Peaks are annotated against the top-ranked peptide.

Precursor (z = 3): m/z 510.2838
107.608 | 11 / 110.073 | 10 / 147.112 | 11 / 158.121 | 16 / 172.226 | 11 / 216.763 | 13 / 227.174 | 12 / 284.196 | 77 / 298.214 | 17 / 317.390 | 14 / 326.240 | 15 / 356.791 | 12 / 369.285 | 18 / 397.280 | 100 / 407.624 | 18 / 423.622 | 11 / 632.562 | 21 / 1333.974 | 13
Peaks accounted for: 110.07 [immonium H], 147.11 [y1], 227.17 [b2], 284.20 [int LAV], 298.21 [b3], 369.29 [a4], 397.28 [b4]
Top candidate: LLAVKEFESHLDK (prob. 90%)
Modified residues: none | Monoisotopic mass: 1527.8297 Da | Error: -0.1 ppm | Explained intensity: 61% | Bonds covered: 4 of 12 | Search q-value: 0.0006 | Species: Homo sapiens | Precursor neutral mass: 1527.830 Da | Stretches of unproven order: K5-D12

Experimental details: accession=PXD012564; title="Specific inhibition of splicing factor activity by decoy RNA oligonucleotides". The sample was prepared from Homo sapiens. Sample details: strain: HEK293; material: nuclear extract; extract: biotinylated RNA oligonucleotide pull-down. Cleavage enzyme: trypsin. Instrument | Q Exactive. Charge deconvolution was applied to those fragments whose charge was readable.